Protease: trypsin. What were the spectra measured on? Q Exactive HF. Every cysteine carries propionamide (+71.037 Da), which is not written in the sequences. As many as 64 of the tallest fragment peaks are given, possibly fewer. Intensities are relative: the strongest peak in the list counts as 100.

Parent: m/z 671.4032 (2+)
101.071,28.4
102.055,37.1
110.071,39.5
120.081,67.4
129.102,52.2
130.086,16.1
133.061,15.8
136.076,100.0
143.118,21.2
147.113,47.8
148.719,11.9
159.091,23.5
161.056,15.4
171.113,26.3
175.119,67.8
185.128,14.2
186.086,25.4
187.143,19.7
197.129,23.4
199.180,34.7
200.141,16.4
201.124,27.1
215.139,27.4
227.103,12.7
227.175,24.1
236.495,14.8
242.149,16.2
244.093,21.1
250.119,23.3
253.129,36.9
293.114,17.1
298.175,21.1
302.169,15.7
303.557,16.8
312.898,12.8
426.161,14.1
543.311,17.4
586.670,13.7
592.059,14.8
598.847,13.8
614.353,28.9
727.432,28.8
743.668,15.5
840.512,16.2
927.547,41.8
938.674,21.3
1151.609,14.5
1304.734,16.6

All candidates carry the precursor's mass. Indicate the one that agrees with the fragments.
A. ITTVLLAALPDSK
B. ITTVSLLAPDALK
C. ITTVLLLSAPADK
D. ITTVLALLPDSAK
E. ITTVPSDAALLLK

Best fit: B
The counts of b and y ions that match are 3 for A, 7 for B, 3 for C, 3 for D and 3 for E.

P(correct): 99%
Matched peaks: y1 +K (147.113), y5 (543.311), y6 +A (614.353), y7 +L (727.432), y8 +L (840.512), y9 +S (927.547), b2 +IT (215.139), y1-H2O (129.102), y1-NH3 (130.086), b2-H2O (197.129), b3-H2O (298.175), a2 (187.143), int TTV (302.169)